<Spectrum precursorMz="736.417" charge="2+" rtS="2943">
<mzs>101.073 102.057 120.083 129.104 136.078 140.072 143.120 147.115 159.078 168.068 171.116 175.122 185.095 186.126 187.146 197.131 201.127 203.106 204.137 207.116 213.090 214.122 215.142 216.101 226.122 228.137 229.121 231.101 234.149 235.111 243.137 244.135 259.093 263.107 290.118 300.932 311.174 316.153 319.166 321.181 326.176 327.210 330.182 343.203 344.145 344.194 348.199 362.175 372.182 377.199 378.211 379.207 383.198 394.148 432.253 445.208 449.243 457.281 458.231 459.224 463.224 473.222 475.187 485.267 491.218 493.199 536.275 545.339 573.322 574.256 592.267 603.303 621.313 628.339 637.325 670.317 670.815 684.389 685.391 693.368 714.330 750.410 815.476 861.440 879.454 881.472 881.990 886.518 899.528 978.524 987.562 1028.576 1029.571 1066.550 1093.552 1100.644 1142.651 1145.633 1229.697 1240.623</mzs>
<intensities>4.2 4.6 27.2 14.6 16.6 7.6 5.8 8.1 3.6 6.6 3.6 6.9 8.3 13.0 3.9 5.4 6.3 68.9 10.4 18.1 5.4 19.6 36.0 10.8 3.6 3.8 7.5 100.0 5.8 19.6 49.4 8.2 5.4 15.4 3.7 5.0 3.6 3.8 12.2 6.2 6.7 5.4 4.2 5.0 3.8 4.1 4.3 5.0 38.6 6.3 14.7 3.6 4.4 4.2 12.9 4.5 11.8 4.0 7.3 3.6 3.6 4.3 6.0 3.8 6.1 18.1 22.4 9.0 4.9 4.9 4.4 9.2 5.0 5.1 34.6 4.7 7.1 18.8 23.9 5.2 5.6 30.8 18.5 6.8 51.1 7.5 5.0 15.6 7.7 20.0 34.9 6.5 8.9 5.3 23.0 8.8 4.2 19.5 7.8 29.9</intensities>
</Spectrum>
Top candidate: LEEITAGNVIIDGK [confident]
Modified residues: none
Formula: C64H110N16O23
Protein: Amino acid ABC transporter ATP-binding protein (artR, A0A1D2K1V2)
Taxon: Brochothrix thermosphacta
Measured neutral mass: 1470.819 Da
Stretches of unproven order: L1-E2, G7-V9
Assigned peaks: 147.115 (y1), 204.137 (y2), 319.166 (y3), 432.253 (y4), 545.339 (y5), 815.476 (y8), 886.518 (y9), 987.562 (y10), 1100.644 (y11), 1229.697 (y12), 243.137 (b2), 372.182 (b3), 485.267 (b4), 129.104 (y1-H2O), 186.126 (y2-H2O), 215.142 (a2), 327.210 (int NVI), 343.203 (int ITAG), 102.057 (imm. E)
Apparently also in the isolation window: TEFDVELTSAGSSK, charge 2, m/z 735.86; its peaks: 231.101 (b2), 234.149 (y2), 321.181 (y3), 449.243 (y5), 493.199 (b4), 536.275 (y6), 592.267 (b5), 637.325 (y7), 750.410 (y8), 879.454 (y9), 978.524 (y10), 1093.552 (y11), 1240.623 (y12)

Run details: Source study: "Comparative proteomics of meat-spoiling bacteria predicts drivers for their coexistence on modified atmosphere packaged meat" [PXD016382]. Conditions of this sample: material: bacterial cells; medium: meat simulation medium; time: exponential growth phase. The peptides come from proteins digested with trypsin. Peptides were fragmented with HCD and the spectra were recorded on Q Exactive HF-X.